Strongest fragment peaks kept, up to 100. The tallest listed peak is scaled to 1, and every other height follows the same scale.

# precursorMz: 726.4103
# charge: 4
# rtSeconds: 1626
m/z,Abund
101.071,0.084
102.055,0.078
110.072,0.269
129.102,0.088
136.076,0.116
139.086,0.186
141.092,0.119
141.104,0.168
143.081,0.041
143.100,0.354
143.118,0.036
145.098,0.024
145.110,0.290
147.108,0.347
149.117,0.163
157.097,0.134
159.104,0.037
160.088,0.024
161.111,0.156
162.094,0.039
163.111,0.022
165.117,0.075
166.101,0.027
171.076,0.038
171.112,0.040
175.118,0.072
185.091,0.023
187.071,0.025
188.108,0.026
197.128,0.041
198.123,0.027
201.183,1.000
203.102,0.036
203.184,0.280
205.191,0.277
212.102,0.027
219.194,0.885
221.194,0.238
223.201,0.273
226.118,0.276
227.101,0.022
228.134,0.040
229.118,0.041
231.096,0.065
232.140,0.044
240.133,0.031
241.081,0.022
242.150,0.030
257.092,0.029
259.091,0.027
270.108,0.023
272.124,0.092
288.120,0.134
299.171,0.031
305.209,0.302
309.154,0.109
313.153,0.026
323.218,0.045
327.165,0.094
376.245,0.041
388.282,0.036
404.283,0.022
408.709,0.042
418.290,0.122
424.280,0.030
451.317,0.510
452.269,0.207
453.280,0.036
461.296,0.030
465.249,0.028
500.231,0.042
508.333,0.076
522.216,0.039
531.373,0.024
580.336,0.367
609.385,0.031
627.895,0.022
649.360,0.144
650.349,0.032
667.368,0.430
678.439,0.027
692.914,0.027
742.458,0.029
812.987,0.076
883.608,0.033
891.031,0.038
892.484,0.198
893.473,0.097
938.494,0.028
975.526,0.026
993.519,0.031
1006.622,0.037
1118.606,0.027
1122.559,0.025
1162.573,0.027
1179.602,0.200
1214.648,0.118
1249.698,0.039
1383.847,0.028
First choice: [+304.2054]-FQSPQTEGVAAVEEEIK[+304.2054]K[+304.2054], confident
Chemical formula: C108[13C]21H212N31[15N]3O40
Error: -3.3 ppm
Cleavages seen: 11 of 17
Order taken from the database: F1-Q2, P4-Q5, A10-V12, E14-I16
Identified fragments: y(1)+ = 451.317; y(2)+ = 883.608; y(5)++ = 627.895; y(6)+ = 1383.847; y(9)++ = 812.987; y(11)++ = 891.031; b(2)+ = 580.336; b(3)+ = 667.368; b(5)+ = 892.484; b(6)+ = 993.519; b(7)+ = 1122.559; b(8)+ = 1179.602; b(3)-H2O+ = 649.360; b(3)-NH3+ = 650.349; b(6)-H2O+ = 975.526; b(8)-NH3+ = 1162.573; a(1)+ = 424.280; imm(Q) = 101.071; imm(E) = 102.055; intact tag = 305.209

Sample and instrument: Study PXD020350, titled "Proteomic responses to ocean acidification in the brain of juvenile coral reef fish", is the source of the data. The material is from Acanthochromis polyacanthus. Sample conditions: material: whole brain; time: juvenile, 5 weeks old; extract: protein, tryptic peptides, SCX fractionated; mixed channels: control and elevated CO2 (short-term, long-term, inter-generational) for sensitive and tolerant parental phenotypes. The proteins were cleaved with trypsin. Instrument for these spectra: Q Exactive HF.